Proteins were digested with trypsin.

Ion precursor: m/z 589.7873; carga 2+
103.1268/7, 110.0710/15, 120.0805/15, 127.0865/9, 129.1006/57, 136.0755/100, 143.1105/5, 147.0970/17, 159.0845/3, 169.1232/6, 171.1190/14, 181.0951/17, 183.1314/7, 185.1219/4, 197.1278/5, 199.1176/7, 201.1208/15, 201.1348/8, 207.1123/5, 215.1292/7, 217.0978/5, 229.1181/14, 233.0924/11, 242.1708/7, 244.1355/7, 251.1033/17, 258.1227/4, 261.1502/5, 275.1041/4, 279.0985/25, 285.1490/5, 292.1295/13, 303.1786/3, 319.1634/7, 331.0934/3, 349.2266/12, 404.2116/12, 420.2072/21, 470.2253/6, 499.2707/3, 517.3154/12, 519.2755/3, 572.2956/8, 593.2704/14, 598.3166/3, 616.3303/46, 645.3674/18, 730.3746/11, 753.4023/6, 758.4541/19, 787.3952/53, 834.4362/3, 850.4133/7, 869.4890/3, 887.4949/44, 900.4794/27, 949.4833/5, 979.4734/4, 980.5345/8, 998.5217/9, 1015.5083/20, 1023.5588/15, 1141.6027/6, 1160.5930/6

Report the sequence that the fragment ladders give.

The neutral mass is 1177.560 Da for the 2+ precursor at m/z 589.7873.

From the C-terminus, the y series, with water plus one proton (19.018) as its origin:
y? 319.1634: +300.1456 = a stretch that the mass alone does not identify
y? 420.2072: +101.0438 = T
y? 519.2755: +99.0683 = V
y? 616.3303: +97.0548 = P
y? 730.3746: +114.0443 = N
y? 787.3952: +57.0206 = G
y? 900.4794: +113.0842 = L/I
y? 1015.5083: +115.0289 = D
Spacing between the final y ion and MH+: 163.06 = Y

Result: YDLGNPVT[gap 300.1456], incomplete where a mass is shown. L stands for leucine or isoleucine, which have the same mass.

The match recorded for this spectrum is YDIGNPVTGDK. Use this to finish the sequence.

300.1456: GDK, 300.143 by calculation
Its calculated mass is 1177.562 Da, and the precursor gives 1177.560.

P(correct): 99%
Peak labels: y1-H2O 129.10; imm(Y) 136.08; a2 251.10; b2 279.10; y3 319.16; y4 420.21; int. PVTGD 470.23; y5 519.28; y6-H2O 598.32; y6 616.33; y7 730.37; y8 787.40; y9 900.48; y10 1015.51